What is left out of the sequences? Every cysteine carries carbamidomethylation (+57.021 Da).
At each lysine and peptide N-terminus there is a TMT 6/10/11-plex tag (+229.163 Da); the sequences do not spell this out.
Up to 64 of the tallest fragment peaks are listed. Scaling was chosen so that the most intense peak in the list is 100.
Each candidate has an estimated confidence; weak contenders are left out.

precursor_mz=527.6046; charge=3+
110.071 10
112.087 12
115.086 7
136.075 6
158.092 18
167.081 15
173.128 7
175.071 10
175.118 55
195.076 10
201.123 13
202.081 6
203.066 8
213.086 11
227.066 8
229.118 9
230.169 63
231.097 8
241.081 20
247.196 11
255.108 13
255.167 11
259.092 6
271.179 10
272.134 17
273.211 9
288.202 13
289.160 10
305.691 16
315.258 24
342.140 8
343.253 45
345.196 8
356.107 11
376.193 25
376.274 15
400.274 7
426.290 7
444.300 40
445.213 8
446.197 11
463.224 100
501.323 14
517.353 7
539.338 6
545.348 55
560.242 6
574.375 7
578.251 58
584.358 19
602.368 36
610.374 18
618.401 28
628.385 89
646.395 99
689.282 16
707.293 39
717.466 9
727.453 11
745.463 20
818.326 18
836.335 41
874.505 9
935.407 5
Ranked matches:
1. LTTTVEEDSSNR (99%)
Modified residues: only the fixed ones | Chemical formula: C61[13C]4H110N17[15N]O27 | Matched intensity: 77% | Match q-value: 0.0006 | Protein's organism: Chlamydomonas reinhardtii | Observed mass: 1579.792 Da | Order not shown by the fragments: none
Peak annotations: 112.087: imm. R-NH3 | 158.092: y1-NH3 | 173.128: internal TV-CO | 175.071: internal SS | 175.118: y1 | 201.123: internal TV | 202.081: internal SN | 203.066: internal DS | 229.118: internal VE | 230.169: whole tag | 231.097: internal EE-CO | 241.081: internal EE-H2O | 259.092: internal EE | 272.134: y2-NH3 | 289.160: y2 | 315.258: a1 | 343.253: b1 | 376.193: y3 | 426.290: b2-H2O | 444.300: b2 | 445.213: y4-H2O | 446.197: y4-NH3 | 463.224: y4 | 517.353: a3 | 545.348: b3 | 560.242: y5-H2O | 578.251: y5 | 618.401: a4 | 628.385: b4-H2O | 646.395: b4 | 689.282: y6-H2O | 707.293: y6 | 717.466: a5 | 727.453: b5-H2O | 745.463: b5 | 818.326: y7-H2O | 836.335: y7 | 874.505: b6 | 935.407: y8

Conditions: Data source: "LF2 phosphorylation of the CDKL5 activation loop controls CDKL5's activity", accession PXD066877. Source species: Chlamydomonas reinhardtii. Sample conditions: method: TMT 6-plex, Q Exactive Plus. Enzymatic digestion was performed using trypsin. Fragmented using HCD.